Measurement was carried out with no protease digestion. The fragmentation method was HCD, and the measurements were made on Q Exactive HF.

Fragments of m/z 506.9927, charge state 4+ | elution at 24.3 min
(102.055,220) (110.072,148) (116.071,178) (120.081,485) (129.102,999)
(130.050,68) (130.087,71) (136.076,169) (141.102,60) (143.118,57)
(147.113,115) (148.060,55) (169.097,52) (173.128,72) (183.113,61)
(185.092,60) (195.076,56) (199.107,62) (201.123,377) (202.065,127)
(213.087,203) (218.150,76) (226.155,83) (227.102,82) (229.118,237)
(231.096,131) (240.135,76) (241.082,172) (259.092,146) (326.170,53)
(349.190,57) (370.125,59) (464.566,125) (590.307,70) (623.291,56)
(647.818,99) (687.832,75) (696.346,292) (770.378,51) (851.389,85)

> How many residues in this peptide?
Number of residues: 17.

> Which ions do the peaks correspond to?
y1 147.113, y2 218.150, y3 349.190, y7 851.389, y10^2+ 590.307, y11^2+ 647.818, y12^2+ 696.346, y12^3+ 464.566, b2 229.118, y1-H2O 129.102, y1-NH3 130.087, y12-NH3^2+ 687.832, a2 201.123, int PD-CO 185.092, int PD 213.087, int EE-CO 231.096, int EE-H2O 241.082, int EE 259.092, int PDL 326.170, immonium E 102.055, immonium H 110.072, immonium F 120.081

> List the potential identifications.
VEEEFPDLSKHNNHMAK - 99%

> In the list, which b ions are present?
b2.

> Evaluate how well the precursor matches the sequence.
Compared with the calculated m/z (506.9928), the error amounts to -0.2 ppm.

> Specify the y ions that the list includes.
y1, y2, y3, y7, y10, y11 and y12.

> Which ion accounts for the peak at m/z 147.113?
mz=147.113; ion=y1; description=the last residue (K), charge 1+